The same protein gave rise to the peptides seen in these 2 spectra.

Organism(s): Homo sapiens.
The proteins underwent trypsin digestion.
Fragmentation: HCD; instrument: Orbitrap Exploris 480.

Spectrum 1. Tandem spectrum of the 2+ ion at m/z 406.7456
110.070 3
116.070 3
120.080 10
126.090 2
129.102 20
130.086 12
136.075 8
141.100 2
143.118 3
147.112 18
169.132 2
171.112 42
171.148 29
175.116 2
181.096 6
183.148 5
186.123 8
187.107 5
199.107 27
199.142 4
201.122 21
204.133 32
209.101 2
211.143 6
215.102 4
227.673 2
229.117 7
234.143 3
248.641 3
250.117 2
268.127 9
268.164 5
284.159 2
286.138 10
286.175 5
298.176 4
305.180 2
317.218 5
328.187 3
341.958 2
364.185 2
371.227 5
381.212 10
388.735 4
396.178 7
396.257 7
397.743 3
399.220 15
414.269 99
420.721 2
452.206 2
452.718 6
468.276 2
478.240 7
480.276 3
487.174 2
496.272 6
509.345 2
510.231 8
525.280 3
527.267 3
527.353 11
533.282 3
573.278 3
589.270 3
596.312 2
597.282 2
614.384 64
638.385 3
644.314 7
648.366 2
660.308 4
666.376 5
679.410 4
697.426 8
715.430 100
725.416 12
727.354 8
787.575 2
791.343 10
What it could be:
1. PTSLPLGK	firm, 99%
Assigned peaks: y1-18 = 129.102, y1-17 = 130.086, y1 = 147.112, a2 = 171.112, b2-18 = 181.096, int(LP-28) = 183.148, y2-18 = 186.123, y2-17 = 187.107, b2 = 199.107, int(SL) = 201.122, y2 = 204.133, int(LP) = 211.143, b3-18 = 268.127, int(PLG) = 268.164, b3 = 286.138, int(SLP) = 298.176, y3 = 317.218, a4 = 371.227, b4-18 = 381.212, y4-18 = 396.257, precursor-18^2 = 397.743, b4 = 399.220, y4 = 414.269, a5 = 468.276, b5 = 496.272, y5 = 527.353, y6 = 614.384, a7 = 638.385, b7-18 = 648.366, b7 = 666.376, y7-18 = 697.426, y7 = 715.430

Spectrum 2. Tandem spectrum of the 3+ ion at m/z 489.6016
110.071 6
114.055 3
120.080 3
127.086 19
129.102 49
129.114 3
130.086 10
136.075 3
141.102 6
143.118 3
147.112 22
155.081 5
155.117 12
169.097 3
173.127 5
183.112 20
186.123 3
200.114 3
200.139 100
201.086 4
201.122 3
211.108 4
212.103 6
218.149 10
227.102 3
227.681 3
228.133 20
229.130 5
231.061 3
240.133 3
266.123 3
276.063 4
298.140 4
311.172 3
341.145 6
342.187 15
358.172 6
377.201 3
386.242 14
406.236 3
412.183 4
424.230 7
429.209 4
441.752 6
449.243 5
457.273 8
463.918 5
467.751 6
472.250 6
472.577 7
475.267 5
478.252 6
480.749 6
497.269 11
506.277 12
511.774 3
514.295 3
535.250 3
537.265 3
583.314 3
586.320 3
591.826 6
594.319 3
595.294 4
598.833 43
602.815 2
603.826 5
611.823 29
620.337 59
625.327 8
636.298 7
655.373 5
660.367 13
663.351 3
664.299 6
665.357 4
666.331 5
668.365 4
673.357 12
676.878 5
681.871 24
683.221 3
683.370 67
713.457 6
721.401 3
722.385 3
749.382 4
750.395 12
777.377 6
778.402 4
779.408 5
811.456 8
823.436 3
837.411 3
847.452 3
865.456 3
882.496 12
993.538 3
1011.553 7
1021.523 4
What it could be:
1. NLGK(carb)EAKPEAPAAK	good, 90%
Assigned peaks: y1-18 = 129.102, y1-17 = 130.086, int(AP-28) = 141.102, y1 = 147.112, int(AP) = 169.097, a2 = 200.139, int(EA) = 201.086, y2-17 = 201.122, b2-17 = 211.108, y2 = 218.149, int(PE) = 227.102, b2 = 228.133, int(GK(carb)) = 229.130, int(APA) = 240.133, int(PEA) = 298.140, int(APAA) = 311.172, y7^2 = 342.187, int(GK(carb)E) = 358.172, y4 = 386.242, y8^2 = 406.236, int(GK(carb)EA) = 429.209, y9^2 = 441.752, y5 = 457.273, y10-18^2 = 497.269, y10^2 = 506.277, int(PEAPAA) = 537.265, y11-17^2 = 583.314, y6 = 586.320, y11^2 = 591.826, y12-17^2 = 611.823, y12^2 = 620.337, b12^2 = 625.327, y7-18 = 665.357, y13-17^2 = 668.365, y13^2 = 676.878, y7 = 683.370, y8 = 811.456, y9 = 882.496, y10-18 = 993.538, y10 = 1011.553

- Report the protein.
  Breast carcinoma-amplified sequence 1 (BCAS1, O75363).

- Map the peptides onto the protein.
  NLGKEAKPEAPAAK (79-92), PTSLPLGK (368-375).

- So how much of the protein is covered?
  That is 22 of 584 residues, so 4%.